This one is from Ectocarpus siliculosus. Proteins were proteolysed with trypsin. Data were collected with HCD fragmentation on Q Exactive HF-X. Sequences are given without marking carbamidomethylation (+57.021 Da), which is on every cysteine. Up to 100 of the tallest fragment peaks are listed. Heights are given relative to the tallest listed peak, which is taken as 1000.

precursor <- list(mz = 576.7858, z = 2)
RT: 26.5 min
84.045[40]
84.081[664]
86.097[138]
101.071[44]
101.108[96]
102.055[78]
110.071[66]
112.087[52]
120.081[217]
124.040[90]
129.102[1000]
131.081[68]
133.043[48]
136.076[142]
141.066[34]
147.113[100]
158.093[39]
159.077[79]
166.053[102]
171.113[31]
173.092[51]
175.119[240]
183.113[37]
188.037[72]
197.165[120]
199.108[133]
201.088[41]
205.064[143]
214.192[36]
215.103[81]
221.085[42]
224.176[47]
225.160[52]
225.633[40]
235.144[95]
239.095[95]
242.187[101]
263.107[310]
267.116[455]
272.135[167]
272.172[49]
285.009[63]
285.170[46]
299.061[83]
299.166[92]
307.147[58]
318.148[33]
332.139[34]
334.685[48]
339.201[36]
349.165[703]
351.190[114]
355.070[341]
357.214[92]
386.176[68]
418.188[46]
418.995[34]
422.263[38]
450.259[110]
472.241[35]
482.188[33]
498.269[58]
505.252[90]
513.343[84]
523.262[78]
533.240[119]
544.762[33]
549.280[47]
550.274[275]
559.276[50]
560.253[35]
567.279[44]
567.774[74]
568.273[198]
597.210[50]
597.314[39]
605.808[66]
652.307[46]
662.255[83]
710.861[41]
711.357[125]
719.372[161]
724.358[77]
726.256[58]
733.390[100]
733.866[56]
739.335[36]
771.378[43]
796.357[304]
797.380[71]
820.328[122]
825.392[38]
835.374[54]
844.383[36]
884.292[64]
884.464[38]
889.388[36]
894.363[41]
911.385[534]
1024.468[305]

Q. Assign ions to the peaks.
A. 175.119 [y1], 523.262 [y4], 652.307 [y5], 739.335 [y6], 796.357 [y7], 911.385 [y8], 1024.468 [y9], 242.187 [b2], 357.214 [b3], 158.093 [y1-NH3], 272.135 [y2-NH3], 505.252 [y4-H2O], 894.363 [y8-NH3], 224.176 [b2-H2O], 225.160 [b2-NH3], 339.201 [b3-H2O], 307.147 [b6-NH3++], 101.108 [a1], 214.192 [a2], 567.774 [parent-H2O++], 568.273 [parent-NH3++], 84.045 [imm E-H2O], 84.081 [imm K-NH3], 86.097 [imm L/I], 102.055 [imm E], 112.087 [imm R-NH3], 120.081 [imm F]

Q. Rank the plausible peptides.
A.
  KLDGSEFSNR (prob. 99%)

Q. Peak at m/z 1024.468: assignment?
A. m/z 1024.468 corresponds to y9, i.e. the last 9 residues (LDGSEFSNR), charge 1+.

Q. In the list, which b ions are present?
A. b2 and b3.

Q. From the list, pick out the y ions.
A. y1, y4, y5, y6, y7, y8 and y9.

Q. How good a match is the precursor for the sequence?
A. We calculate m/z 576.7858, so the error is 0.0 ppm.